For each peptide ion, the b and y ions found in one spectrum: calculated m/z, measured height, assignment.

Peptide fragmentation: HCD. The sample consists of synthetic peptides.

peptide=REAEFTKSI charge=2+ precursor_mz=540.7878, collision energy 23
132.1019 3 y1
219.1339 47 y2
286.1510 1 b2
347.2289 13 y3
367.6770 2 b6++
431.7245 29 b7++
448.2766 6 y4
475.2405 100 b8++
486.2307 13 b4
595.3450 4 y5
633.2991 26 b5
734.3468 93 b6
862.4418 71 b7
924.4673 1 y8

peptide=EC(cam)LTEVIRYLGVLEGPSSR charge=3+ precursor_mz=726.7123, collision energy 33
175.1190 9 y1
223.6215 4 y4++
262.1510 2 y2
290.0805 29 b2
373.1956 2 y7++
403.1646 6 b3
446.2358 15 y4
501.2579 2 b8++
503.2572 61 y5
582.7896 3 b9++
632.2998 43 y6
667.3647 13 y12++
723.9068 23 y13++
745.3839 35 y7
773.4410 35 y14++
837.9623 40 y15++
844.4523 5 y8
888.4861 100 y16++
901.4738 44 y9
915.4769 2 b16++
945.0282 69 y17++
1002.5090 2 b18++
1014.5579 6 y10
1025.0435 3 y18++
1164.5718 2 b9
1177.6212 6 y11
1277.6559 2 b10
1334.6772 6 b11
1433.7457 3 b12

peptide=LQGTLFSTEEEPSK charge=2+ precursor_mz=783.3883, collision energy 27
234.1448 3 y2
242.1499 70 b2
299.1714 13 b3
331.1976 42 y3
400.2191 16 b4
460.2402 11 y4
513.3031 8 b5
527.2404 1 y9++
583.7824 1 y10++
589.2828 9 y5
660.3715 6 b6
662.8170 1 y12++
718.3254 19 y6
726.8463 13 y13++
819.3730 16 y7
906.4051 59 y8
1053.4735 80 y9
1106.5364 2 b10
1166.5576 32 y10
1235.5790 4 b11
1267.6052 13 y11
1324.6267 100 y12
1452.6853 1 y13

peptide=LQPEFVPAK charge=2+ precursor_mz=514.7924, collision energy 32
147.1128 9 y1
218.1499 5 y2
242.1499 40 b2
315.2027 96 y3
394.2211 37 y7++
414.2711 9 y4
561.3395 15 y5
690.3821 10 y6
787.4349 100 y7